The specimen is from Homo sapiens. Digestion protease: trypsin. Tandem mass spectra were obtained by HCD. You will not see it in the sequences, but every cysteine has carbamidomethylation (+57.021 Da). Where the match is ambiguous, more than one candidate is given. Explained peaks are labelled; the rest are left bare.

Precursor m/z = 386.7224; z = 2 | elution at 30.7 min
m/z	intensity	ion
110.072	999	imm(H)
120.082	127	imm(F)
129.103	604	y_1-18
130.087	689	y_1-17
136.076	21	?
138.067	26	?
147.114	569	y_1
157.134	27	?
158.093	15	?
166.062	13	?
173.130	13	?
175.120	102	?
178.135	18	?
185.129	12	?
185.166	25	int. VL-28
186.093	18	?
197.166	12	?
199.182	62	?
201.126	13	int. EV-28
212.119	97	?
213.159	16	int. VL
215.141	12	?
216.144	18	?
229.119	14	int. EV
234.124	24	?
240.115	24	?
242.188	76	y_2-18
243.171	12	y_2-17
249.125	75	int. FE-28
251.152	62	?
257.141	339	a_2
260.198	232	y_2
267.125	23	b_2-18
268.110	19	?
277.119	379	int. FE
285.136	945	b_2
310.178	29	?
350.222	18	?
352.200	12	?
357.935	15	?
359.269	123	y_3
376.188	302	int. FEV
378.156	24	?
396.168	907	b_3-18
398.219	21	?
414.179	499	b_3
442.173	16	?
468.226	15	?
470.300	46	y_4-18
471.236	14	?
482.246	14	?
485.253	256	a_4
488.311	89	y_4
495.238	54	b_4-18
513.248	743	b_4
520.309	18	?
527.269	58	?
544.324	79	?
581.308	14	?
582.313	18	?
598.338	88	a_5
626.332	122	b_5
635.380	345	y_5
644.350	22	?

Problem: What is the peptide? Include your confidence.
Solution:
* HFEVLK: high, 99%

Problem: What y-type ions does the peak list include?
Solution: y1, y2, y3, y4 and y5.

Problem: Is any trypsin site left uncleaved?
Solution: The peptide contains none.